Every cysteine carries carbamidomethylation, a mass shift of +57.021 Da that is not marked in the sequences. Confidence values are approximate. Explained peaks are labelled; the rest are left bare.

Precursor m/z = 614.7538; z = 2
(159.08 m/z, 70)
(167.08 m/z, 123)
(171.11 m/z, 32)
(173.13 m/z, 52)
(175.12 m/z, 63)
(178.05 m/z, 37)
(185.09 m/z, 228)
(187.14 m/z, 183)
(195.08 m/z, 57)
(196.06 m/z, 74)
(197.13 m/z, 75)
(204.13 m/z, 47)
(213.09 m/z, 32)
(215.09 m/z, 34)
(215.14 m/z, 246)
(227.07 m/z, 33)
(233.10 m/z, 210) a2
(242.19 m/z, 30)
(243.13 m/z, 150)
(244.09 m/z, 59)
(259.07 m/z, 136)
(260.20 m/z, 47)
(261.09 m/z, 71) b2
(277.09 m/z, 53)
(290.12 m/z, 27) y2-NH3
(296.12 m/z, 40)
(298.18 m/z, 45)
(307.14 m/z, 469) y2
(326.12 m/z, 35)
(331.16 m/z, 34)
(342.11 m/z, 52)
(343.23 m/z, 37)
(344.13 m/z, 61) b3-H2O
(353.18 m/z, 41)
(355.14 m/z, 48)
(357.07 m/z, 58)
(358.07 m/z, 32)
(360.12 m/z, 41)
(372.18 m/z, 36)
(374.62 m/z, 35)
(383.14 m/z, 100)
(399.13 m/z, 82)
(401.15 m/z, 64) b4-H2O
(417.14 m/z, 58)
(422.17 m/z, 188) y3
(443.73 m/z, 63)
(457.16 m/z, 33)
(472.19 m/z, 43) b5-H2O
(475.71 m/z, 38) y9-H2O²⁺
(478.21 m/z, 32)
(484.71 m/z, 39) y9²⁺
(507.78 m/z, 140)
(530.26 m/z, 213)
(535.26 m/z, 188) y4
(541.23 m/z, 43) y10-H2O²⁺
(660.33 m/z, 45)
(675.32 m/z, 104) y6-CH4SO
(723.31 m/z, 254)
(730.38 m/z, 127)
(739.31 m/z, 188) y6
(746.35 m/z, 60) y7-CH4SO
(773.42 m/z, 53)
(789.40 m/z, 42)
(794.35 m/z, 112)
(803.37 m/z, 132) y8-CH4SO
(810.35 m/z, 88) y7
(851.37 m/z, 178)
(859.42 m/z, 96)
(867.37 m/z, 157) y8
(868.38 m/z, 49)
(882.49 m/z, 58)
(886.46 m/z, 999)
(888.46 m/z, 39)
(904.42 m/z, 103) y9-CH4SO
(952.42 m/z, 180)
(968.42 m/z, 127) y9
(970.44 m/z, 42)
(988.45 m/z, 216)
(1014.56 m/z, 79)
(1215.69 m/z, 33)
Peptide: EMTGAGM[+15.9949]LDCK
Probability: 0.60
Runners-up: EM[+15.9949]TGAGMLDCK (0.40)
Protein: Elongation factor Ts (tsf, O66930); Neutral mass: 1227.493 Da

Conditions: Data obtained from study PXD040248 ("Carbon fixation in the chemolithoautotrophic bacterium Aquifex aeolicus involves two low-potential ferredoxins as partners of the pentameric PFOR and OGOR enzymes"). The sample derives from Aquifex aeolicus. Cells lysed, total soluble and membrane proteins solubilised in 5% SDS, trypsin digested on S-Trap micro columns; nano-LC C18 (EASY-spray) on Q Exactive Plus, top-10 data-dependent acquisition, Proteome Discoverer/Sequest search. Recorded for this sample: strain: VF5; material: cells; medium: SME mineral medium with thiosulfate under H2/CO2; time: late exponential phase; extract: total protein extract (5% SDS), S-Trap digestion. Peptides were produced with trypsin as the protease. Fragmented using HCD.